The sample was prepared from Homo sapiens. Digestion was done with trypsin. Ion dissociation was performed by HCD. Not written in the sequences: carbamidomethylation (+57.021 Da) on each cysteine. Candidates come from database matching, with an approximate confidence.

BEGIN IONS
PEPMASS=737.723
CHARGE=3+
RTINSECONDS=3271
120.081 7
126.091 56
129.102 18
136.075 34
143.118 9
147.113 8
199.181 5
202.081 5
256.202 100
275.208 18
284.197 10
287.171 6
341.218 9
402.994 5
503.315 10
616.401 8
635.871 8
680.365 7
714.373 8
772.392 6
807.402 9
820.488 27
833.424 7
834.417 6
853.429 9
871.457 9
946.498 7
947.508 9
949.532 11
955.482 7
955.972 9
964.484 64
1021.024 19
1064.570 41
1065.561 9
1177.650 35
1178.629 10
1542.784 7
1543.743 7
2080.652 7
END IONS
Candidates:
#1 [Acetyl]-KLGGSLADSYLDEGFLLDKK, 0.98
Chemical formula: C100H159N23O33 | Intensity explained: 76% | Bond coverage: 15 of 19 | Protein match: T-complex protein 1 subunit beta (CCT2, P78371) | Measured neutral mass: 2210.147 Da | Stretches of unproven order: G4-L6, G14-F15, L17-D18
Annotated peaks: imm. F (120.081); y1-H2O (129.102); imm. Y (136.075); a1 (143.118); y1 (147.113); GGS internal (202.081); a2 (256.202); y2 (275.208); b2 (284.197); b3 (341.218); y4 (503.315); y5 (616.401); y12(2+) (714.373); y14(2+) (807.402); y7 (820.488); b9-H2O (853.429); b9 (871.457); y8 (949.532); y18-H2O(2+) (955.482); y18-NH3(2+) (955.972); y18(2+) (964.484); y19(2+) (1021.024); y9 (1064.570); y10 (1177.650); y13 (1542.784)